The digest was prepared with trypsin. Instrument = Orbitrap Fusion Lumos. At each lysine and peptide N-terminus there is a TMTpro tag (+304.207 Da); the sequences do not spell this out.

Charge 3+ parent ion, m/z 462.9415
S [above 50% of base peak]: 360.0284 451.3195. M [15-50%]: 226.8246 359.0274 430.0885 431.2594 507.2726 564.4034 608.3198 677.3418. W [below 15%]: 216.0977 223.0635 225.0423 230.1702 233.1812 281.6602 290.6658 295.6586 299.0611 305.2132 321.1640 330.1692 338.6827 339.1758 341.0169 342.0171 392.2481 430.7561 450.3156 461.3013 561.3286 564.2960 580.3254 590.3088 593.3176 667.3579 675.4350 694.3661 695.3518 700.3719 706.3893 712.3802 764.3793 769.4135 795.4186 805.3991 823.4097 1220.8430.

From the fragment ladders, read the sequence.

Precursor m/z 462.9415, charge 3+, neutral mass 1385.803 Da.

Series: b; read from: N-terminus; start: a proton (1.007):
b1 392.2481: +391.2408 = S with the terminal +304.21
b2 507.2726: +115.0245 = D
b3 608.3198: +101.0472 = T
b4 695.3518: +87.0320 = S
b5 823.4097: +128.0579 = Q
(MH+ - H2O) less the final b ion: 545.39 = maybe K(+304.21) + L/I; order not shown

So far the sequence reads SDTSQ<gap 545.39>, with masses in place of the unread parts.

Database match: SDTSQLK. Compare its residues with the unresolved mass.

LK[TMTpro] weighs 545.386, for the gap of 545.39.
Whole peptide: calculated 1385.801 Da, measured 1385.803.

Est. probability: 0.99
Fragment matches: y1 (451.3195) | y2 (564.4034) | b1 (392.2481) | b2 (507.2726) | b3 (608.3198) | b4 (695.3518) | b5 (823.4097) | y3-NH3 (675.4350) | b3-H2O (590.3088) | b4-H2O (677.3418) | b5-H2O (805.3991) | a3 (580.3254) | a4 (667.3579) | a5 (795.4186) | SQ internal (216.0977) | intact tag (305.2132)